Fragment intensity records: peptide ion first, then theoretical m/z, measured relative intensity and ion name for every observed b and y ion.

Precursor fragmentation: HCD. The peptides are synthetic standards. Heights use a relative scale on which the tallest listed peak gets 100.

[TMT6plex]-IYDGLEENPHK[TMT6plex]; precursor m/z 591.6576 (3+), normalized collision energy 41
257.171 (69%) <y2^2>, 305.697 (24%) <y3^2>, 343.254 (27%) <b1>, 376.276 (100%) <y1>
506.318 (13%) <b2>, 513.335 (49%) <y2>, 610.387 (38%) <y3>, 621.345 (48%) <b3>
678.366 (70%) <b4>, 724.430 (2%) <y4>, 791.450 (36%) <b5>, 853.473 (1%) <y5>
920.493 (25%) <b6>, 1049.535 (11%) <b7>, 1163.578 (6%) <b8>

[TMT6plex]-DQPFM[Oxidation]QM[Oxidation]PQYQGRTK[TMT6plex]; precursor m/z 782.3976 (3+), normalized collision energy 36
345.197 (100%) <b1>, 376.276 (23%) <y1>, 473.256 (100%) <b2>, 477.323 (19%) <y2>
491.288 (6%) <y6^2>, 570.308 (10%) <b3>, 603.843 (61%) <y8^2>, 717.377 (32%) <b4>
741.390 (6%) <y10^2>, 818.505 (10%) <y5>, 864.412 (13%) <b5>, 981.568 (13%) <y6>
992.471 (13%) <b6>, 1139.506 (3%) <b7>, 1206.679 (45%) <y8>

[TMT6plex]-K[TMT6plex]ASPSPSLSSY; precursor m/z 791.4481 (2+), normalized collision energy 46
182.081 (43%) <y1>, 269.113 (17%) <y2>, 356.145 (1%) <y3>, 465.295 (100%) <b5^2>
513.821 (8%) <b6^2>, 557.337 (34%) <b7^2>, 587.428 (86%) <b1>, 653.314 (2%) <y6>
658.465 (43%) <b2>, 745.497 (49%) <b3>, 842.550 (3%) <b4>, 929.582 (24%) <b5>
1113.667 (5%) <b7>

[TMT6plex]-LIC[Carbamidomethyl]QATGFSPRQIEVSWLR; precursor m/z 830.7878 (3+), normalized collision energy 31
175.119 (100%) <y1>, 343.254 (75%) <b1>, 456.338 (49%) <b2>, 561.314 (10%) <y4>
616.369 (22%) <b3>, 642.365 (18%) <y10^2>, 660.383 (47%) <y5>, 685.881 (10%) <y11^2>
730.898 (16%) <b11^2>, 744.428 (24%) <b4>, 759.415 (12%) <y12^2>, 787.926 (12%) <y13^2>
789.425 (16%) <y6>, 815.465 (27%) <b5>, 838.449 (10%) <y14^2>, 851.469 (12%) <b13^2>
873.968 (20%) <y15^2>, 902.509 (20%) <y7>, 915.990 (61%) <b14^2>, 916.512 (94%) <b6>
937.997 (24%) <y16^2>, 965.525 (31%) <b15^2>, 973.534 (33%) <b7>, 1009.041 (45%) <b16^2>
1018.013 (65%) <y17^2>, 1030.568 (24%) <y8>, 1074.555 (88%) <y18^2>, 1102.080 (31%) <b17^2>
1120.602 (22%) <b8>, 1158.622 (47%) <b18^2>, 1207.634 (24%) <b9>

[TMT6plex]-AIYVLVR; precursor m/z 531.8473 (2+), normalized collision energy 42
175.119 (97%) <y1>, 274.187 (7%) <y2>, 301.207 (39%) <b1>, 387.271 (5%) <y3>
414.291 (48%) <b2>, 486.340 (5%) <y4>, 577.355 (100%) <b3>, 649.403 (15%) <y5>
676.423 (93%) <b4>, 762.487 (13%) <y6>, 789.507 (31%) <b5>

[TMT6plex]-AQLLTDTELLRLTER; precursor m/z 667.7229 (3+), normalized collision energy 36
175.119 (57%) <y1>, 301.207 (16%) <b1>, 304.162 (3%) <y2>, 337.701 (2%) <y5^2>
394.243 (2%) <y6^2>, 405.209 (6%) <y3>, 429.266 (29%) <b2>, 450.785 (26%) <y7^2>
518.293 (16%) <y4>, 542.350 (44%) <b3>, 565.830 (100%) <y9^2>, 623.344 (3%) <y10^2>
655.434 (29%) <b4>, 673.867 (5%) <y11^2>, 730.409 (7%) <y12^2>, 742.438 (6%) <b11^2>
756.482 (6%) <b5>, 786.951 (8%) <y13^2>, 849.504 (3%) <b13^2>, 850.981 (7%) <y14^2>
871.509 (34%) <b6>, 914.025 (16%) <b14^2>, 972.556 (3%) <b7>, 1101.599 (6%) <b8>
1130.653 (2%) <y9>

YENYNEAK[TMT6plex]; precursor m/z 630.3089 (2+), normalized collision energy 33
293.113 (54%) <b2>, 345.703 (2%) <y4^2>, 376.276 (63%) <y1>, 407.156 (42%) <b3>
427.234 (1%) <y5^2>, 447.313 (100%) <y2>, 570.219 (5%) <b4>, 576.355 (45%) <y3>
690.398 (67%) <y4>, 853.462 (15%) <y5>, 967.505 (8%) <y6>

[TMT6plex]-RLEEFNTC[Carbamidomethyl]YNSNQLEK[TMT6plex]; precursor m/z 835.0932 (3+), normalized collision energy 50
193.639 (15%) <b1^2>, 314.703 (30%) <b3^2>, 376.276 (100%) <y1>, 379.224 (48%) <b4^2>
386.271 (39%) <b1>, 452.758 (16%) <b5^2>, 474.272 (3%) <y6^2>, 499.355 (6%) <b2>
505.318 (71%) <y2>, 509.780 (46%) <b6^2>, 560.303 (11%) <b7^2>, 618.402 (24%) <y3>
628.398 (32%) <b3>, 757.441 (42%) <b4>, 860.504 (8%) <y5>, 904.509 (14%) <b5>
947.536 (4%) <y6>, 1018.552 (26%) <b6>, 1119.600 (4%) <b7>

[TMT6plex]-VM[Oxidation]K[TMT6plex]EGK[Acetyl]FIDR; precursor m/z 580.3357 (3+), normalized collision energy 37
175.119 (100%) <y1>, 290.146 (3%) <y2>, 329.239 (17%) <b1>, 403.230 (3%) <y3>
476.274 (1%) <b2>, 481.791 (3%) <b4^2>, 510.302 (1%) <b5^2>, 550.298 (4%) <y4>
595.354 (16%) <b6^2>, 632.367 (8%) <y8^2>, 668.889 (5%) <b7^2>, 705.884 (2%) <y9^2>
720.404 (1%) <y5>, 725.431 (2%) <b8^2>, 777.425 (10%) <y6>, 782.944 (6%) <b9^2>
906.468 (2%) <y7>